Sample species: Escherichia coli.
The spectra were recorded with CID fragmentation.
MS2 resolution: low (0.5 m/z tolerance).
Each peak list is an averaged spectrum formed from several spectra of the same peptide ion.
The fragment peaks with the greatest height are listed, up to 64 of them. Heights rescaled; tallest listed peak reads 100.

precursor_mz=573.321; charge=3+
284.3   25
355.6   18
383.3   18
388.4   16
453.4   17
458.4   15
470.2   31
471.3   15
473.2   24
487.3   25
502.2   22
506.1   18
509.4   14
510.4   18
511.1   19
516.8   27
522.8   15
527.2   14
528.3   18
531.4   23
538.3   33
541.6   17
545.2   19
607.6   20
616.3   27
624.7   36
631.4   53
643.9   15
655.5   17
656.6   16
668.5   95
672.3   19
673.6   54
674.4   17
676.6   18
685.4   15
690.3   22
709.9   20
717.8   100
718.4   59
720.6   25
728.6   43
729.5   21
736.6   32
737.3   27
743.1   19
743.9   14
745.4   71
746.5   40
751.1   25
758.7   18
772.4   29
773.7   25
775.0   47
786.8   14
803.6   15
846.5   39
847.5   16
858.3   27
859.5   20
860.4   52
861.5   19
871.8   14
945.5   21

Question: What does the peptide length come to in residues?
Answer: The peptide is 18 residues long.

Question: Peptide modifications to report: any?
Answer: No reportable modification.

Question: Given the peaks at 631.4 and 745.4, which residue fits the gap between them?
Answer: The match is asparagine (N): gap 114.0, residue mass 114.0.

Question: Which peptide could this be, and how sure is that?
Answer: GLIVSGDAFINGSVGLAK
Match probability: 99%

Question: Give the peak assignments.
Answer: b4 at 383.3, b5 at 470.2, y5 at 487.3, b6 at 527.2, y13(2+) at 624.7, y7 at 631.4, y14(2+) at 668.5, a8 or b15-H2O(2+) at 685.4, y15(2+) at 717.8, y8 at 745.4, y8 13C at 746.5, b16(2+) at 751.1, b9 at 860.4, b9 13C at 861.5

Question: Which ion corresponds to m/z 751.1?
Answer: The peak at m/z 751.1 comes from b16(2+), that is, the first 16 residues (GLIVSGDAFINGSVGL), charge 2+.

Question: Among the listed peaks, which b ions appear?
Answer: b4, b5, b6, b9 and b16.

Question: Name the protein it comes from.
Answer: 5'-methylthioadenosine/S-adenosylhomocysteine nucleosidase (mtnN, P0AF12), residues 143 to 160.

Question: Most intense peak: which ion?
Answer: Assignment for m/z 717.8: y15(2+), i.e. the last 15 residues (VSGDAFINGSVGLAK), charge 2+.